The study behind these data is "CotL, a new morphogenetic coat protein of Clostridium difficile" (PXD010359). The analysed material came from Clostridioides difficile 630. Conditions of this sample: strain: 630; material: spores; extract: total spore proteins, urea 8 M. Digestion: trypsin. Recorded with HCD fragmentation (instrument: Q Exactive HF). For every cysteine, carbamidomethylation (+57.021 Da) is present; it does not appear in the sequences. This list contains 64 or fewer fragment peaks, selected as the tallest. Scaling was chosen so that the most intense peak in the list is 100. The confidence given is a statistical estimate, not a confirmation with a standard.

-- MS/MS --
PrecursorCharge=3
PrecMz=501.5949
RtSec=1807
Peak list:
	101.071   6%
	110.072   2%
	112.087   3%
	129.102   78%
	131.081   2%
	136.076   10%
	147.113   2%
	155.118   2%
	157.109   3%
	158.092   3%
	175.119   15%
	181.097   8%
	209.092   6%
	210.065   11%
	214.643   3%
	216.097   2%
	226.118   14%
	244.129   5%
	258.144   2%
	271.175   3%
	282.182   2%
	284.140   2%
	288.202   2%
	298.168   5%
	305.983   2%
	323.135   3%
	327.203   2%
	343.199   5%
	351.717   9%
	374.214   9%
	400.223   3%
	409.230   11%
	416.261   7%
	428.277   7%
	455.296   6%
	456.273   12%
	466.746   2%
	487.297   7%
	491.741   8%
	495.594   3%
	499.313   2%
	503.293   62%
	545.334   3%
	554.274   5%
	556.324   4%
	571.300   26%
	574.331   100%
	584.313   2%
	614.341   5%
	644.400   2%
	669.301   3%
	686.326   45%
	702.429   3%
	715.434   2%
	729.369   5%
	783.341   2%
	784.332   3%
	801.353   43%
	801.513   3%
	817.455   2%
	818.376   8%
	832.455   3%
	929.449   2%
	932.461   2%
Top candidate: RWIDDDKASQIR
How sure: firm, 99%
Lower-ranked matches: none
Precursor mass error: -0.6 ppm; Cleavages seen: 9 of 11; Source protein: Stage V sporulation protein D (Sporulation-specific penicillin-binding protein) (spoVD, Q182Z0); Organism: Clostridioides difficile
Matched peaks: 175.119 -> y1 | 288.202 -> y2 | 416.261 -> y3 | 503.293 -> y4 | 574.331 -> y5 | 702.429 -> y6 | 351.717 -> y6(2+) | 817.455 -> y7 | 409.230 -> y7(2+) | 466.746 -> y8(2+) | 456.273 -> b3 | 571.300 -> b4 | 686.326 -> b5 | 801.353 -> b6 | 929.449 -> b7 | 157.109 -> y1-H2O | 158.092 -> y1-NH3 | 271.175 -> y2-NH3 | 556.324 -> y5-H2O | 400.223 -> y7-H2O(2+) | 554.274 -> b4-NH3 | 669.301 -> b5-NH3 | 783.341 -> b6-H2O | 784.332 -> b6-NH3 | 491.741 -> b8-H2O(2+) | 428.277 -> a3 | 495.594 -> prec-H2O(3+) | 216.097 -> internal SQ | 244.129 -> internal DK | 101.071 -> immonium Q | 112.087 -> immonium R-NH3